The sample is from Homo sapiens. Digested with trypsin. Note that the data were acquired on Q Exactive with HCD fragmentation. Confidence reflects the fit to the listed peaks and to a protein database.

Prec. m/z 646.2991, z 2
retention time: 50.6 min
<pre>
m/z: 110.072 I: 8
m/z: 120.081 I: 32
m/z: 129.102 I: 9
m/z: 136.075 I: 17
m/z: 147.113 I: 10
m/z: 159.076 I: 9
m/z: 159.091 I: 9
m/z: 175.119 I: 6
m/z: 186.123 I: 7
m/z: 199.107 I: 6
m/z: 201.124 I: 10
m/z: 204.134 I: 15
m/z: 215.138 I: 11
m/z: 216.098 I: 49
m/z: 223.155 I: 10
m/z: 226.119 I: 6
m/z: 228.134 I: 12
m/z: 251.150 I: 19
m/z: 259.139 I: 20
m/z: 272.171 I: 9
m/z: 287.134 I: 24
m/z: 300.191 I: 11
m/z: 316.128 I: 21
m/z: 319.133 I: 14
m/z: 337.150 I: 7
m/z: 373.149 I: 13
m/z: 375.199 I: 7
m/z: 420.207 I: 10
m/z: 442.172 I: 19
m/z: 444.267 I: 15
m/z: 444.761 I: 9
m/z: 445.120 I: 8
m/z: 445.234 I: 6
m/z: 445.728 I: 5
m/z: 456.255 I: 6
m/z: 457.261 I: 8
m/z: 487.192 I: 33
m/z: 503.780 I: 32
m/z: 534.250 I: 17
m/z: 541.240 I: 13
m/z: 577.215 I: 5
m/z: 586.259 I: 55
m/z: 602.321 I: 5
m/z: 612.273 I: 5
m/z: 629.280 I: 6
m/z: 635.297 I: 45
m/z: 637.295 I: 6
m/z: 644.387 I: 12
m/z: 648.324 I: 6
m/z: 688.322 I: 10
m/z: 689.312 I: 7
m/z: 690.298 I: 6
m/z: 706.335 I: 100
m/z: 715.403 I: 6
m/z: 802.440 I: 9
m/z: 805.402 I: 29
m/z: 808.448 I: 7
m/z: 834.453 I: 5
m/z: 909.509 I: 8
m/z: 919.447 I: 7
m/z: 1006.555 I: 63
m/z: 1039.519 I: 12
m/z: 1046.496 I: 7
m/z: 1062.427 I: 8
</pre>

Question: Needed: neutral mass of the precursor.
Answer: The neutral mass is 1290.584 Da, from (m/z − 1.00728) × 2.

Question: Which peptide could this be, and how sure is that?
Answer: {"[Gln->pyro-Glu]-QGFGNVATNTDGK": "very high"}

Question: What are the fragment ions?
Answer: y1 (147.113), y2 (204.134), y4 (420.207), y5 (534.250), y6 (635.297), y7 (706.335), y8 (805.402), y9 (919.447), b3 (316.128), b4 (373.149), b5 (487.192), b6 (586.259), y1-H2O (129.102), y2-H2O (186.123), y7-H2O (688.322), y7-NH3 (689.312), parent-H2O^2+ (637.295), internal-TN (216.098), internal-ATN (287.134), Imm-F (120.081)

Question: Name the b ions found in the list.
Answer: b3, b4, b5 and b6.

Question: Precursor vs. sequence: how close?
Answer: Theoretical m/z 646.2993; mass error -0.3 ppm.

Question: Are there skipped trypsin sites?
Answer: No site was missed.

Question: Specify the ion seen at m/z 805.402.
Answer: The identity of the m/z 805.402 peak is y8: the last 8 residues (VATNTDGK), charge 1+.